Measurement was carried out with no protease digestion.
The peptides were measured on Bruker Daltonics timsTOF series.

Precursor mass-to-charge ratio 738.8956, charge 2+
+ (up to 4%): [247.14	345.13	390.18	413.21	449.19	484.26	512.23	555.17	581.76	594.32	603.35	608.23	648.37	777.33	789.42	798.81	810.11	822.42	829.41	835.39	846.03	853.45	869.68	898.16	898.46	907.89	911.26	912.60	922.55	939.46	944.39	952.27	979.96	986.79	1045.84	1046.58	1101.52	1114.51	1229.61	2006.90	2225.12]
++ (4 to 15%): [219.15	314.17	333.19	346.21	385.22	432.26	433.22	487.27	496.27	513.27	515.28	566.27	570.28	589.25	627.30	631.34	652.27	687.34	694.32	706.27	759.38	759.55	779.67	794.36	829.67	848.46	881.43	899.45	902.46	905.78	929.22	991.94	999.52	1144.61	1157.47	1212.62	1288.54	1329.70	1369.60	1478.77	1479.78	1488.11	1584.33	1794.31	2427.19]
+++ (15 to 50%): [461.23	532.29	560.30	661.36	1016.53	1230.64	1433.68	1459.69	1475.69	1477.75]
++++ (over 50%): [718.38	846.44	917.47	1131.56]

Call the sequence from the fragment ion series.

Given a precursor m/z of 738.8956 and a charge of 2+, the neutral mass equals 1475.777 Da.

The y series is read from the C-terminus and starts from water plus a proton (19.018):
y ion 333.19: +314.17 = a gap that fits K + W (order open)
y ion 432.26: +99.07 = V
y ion 661.36: +229.10 = a gap that fits Q + T (order open)
y ion 718.38: +57.02 = G
y ion 846.44: +128.06 = Q
y ion 1016.53: +170.09 = a gap that fits A + V, or G + L/I (order open)
y ion 1131.56: +115.03 = D
y ion 1230.64: +99.08 = V
y ion 1329.70: +99.06 = V
Delta mass, final y ion to intact peptide (MH+): 147.08 = F

Reading the b ions from the N-terminus, with a proton (1.007) as the start:
b2 247.14: +246.13 = a gap that fits F + V (order open)
b3 346.21: +99.07 = V
b4 461.23: +115.02 = D
b5 560.30: +99.07 = V
b6 631.34: +71.04 = A
b ion 917.47: +286.13 = a gap that this step does not resolve
b ion 1144.61: +227.14 = a gap that fits A + R, or L/I + N, or Q + V (order open)
Last b -> MH+ - H2O (whole peptide): 314.16 = a gap that fits K + W (order open)

From b 917.47, y 661.36 and the neutral mass: 101.04 = T
From b 917.47, y 432.26 and the neutral mass: 128.06 = Q

So far the sequence reads FVVDVAQGTQV{314.17}, with masses in place of the unread parts.

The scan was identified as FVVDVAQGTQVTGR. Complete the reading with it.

314.17: TGR, 314.170 by calculation
Peptide mass: 1475.773 Da (calculated).

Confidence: 0.99
Fragment ions: a2 (219.15); b2 (247.14); int. VVD (314.17); y3 (333.19); b3 (346.21); y4 (432.26); b4 (461.23); b5 (560.30); a6 (603.35); b6 (631.34); y6 (661.36); y7 (718.38); y8-17 (829.41); y8 (846.44); b9-18 (899.45); b9 (917.47); y10-17 (999.52); y10 (1016.53); y11 (1131.56); b11 (1144.61); y12-18 (1212.62); y12 (1230.64); y13 (1329.70)